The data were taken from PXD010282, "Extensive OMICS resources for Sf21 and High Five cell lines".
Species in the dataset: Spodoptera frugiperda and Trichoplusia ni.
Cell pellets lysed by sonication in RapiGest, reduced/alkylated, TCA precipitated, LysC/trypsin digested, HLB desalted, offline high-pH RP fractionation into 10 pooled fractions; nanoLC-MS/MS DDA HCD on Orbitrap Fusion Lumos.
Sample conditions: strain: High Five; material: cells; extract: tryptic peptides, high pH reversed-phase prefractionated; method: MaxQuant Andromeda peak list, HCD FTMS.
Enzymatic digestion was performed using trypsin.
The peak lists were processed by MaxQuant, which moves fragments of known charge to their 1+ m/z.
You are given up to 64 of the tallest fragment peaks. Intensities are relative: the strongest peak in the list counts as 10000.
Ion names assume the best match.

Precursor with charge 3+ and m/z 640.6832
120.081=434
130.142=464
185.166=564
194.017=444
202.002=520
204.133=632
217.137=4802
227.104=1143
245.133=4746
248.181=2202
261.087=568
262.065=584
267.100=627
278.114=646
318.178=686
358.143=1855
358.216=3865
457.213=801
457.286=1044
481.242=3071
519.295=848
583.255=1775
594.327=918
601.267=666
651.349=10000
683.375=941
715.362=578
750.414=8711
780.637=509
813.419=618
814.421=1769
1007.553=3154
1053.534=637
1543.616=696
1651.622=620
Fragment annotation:
204.133 → y2
318.178 → y3
481.242 → y4
594.327 → y5
651.349 → y6
750.414 → y7
1007.553 → y10
245.133 → b2
358.216 → b3
457.286 → b4
683.375 → b6
814.421 → b7
217.137 → a2
227.104 → PE internal
278.114 → YN internal
358.143 → PEM internal
457.213 → VPEM internal
601.267 → PEMVGS internal
Top candidate: MIIVPEMVGSIVGIYNGK - secure, 99%
PTMs: none; Molecular formula: C87H146N20O24S2; Calculated monoisotopic mass: 1919.0260 Da; Precursor error: +0.9 ppm; Intensity explained: 80%; Species: Spodoptera frugiperda; Neutral mass: 1919.028 Da; Termini: one end was not made by the enzyme